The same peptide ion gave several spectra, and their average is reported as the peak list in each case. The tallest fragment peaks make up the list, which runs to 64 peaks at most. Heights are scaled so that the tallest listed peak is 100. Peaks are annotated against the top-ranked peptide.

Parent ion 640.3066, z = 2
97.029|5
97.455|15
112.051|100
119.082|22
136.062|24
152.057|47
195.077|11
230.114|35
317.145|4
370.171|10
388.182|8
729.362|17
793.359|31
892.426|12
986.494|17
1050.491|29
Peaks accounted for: y(6) = 793.359, y(7) = 892.426, y(9) = 1050.491, b(2) = 230.114, b(3) = 317.145, b(4) = 388.182, y(6)-CH4SO = 729.362, y(9)-CH4SO = 986.494, b(4)-H2O = 370.171
Candidate peptides:
1) TQSAVSQQM[Oxidation]QR	probable
Monoisotopic mass: 1278.5986 Da | Species: Escherichia coli

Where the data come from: Taxonomy: Escherichia coli. Fragmentation | HCD.